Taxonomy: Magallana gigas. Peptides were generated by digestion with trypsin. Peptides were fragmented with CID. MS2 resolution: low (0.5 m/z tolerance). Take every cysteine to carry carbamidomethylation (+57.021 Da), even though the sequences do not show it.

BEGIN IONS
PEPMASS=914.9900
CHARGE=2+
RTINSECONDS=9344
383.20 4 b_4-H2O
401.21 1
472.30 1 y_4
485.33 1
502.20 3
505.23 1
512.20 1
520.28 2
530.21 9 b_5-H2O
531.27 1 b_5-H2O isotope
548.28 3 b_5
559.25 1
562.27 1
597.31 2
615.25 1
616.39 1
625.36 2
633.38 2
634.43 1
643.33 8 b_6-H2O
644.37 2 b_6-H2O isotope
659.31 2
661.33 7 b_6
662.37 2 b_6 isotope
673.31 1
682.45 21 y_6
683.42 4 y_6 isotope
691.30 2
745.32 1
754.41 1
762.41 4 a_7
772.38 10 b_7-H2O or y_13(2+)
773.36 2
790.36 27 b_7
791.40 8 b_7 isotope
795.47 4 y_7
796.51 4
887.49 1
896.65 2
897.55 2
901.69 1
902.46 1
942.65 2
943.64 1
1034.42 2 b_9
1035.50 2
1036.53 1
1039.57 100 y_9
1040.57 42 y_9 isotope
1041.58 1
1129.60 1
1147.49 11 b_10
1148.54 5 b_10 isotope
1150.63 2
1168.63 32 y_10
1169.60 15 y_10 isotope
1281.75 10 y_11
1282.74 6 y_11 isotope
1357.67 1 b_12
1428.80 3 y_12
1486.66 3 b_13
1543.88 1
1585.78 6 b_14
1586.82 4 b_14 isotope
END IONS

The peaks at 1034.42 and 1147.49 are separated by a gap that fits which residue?
The spacing comes out at 113.07. That corresponds to leucine or isoleucine (L/I), residue mass 113.08.

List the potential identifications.
EGVDFLEPFLPIEVPK
Probability correct: 0.99

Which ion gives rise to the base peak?
m/z 1039.57 is y_9: the last 9 residues (PFLPIEVPK), charge 1+.

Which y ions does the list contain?
y4, y6, y7, y9, y10, y11 and y12.